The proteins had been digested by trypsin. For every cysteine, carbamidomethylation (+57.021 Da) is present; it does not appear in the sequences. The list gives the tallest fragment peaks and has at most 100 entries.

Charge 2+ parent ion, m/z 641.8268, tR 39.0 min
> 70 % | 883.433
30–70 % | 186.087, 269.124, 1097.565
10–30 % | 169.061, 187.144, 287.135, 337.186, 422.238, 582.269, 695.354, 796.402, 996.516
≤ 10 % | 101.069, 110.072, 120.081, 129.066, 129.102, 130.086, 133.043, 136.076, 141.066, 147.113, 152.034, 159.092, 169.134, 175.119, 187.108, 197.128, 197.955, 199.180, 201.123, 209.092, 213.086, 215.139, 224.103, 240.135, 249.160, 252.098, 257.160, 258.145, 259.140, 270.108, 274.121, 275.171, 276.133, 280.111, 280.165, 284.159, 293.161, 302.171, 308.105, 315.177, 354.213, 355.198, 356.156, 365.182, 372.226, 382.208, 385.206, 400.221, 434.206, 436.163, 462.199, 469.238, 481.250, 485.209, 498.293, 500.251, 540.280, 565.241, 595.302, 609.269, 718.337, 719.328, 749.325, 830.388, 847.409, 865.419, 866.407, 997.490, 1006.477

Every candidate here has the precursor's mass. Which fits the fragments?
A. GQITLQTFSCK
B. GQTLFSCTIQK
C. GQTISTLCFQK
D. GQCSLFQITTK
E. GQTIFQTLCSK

C, GQTISTLCFQK.

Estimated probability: 99%
Interpreted peaks:
mz,ion
147.113,y1 +K
275.171,y2 +Q
422.238,y3 +F
582.269,y4 +C
695.354,y5 +L
796.402,y6 +T
883.433,y7 +S
996.516,y8 +I
1097.565,y9 +T
186.087,b2 +GQ
287.135,b3 +T
400.221,b4 +I
129.102,y1-H2O
130.086,y1-NH3
257.160,y2-H2O
258.145,y2-NH3
565.241,y4-NH3
865.419,y7-H2O
866.407,y7-NH3
540.280,y9-H2O++
169.061,b2-NH3
269.124,b3-H2O
270.108,b3-NH3
382.208,b4-H2O
469.238,b5-H2O
259.140,a3
372.226,a4
187.144,TI-CO internal
197.128,TI-H2O internal
201.123,IS internal
215.139,TI internal
274.121,LC internal
276.133,FQ internal
280.111,CF-CO internal
284.159,TIS-H2O internal
302.171,TIS internal
308.105,CF internal
436.163,CFQ internal
462.199,STLC internal
101.069,imm(Q)
120.081,imm(F)
133.043,imm(C(cam))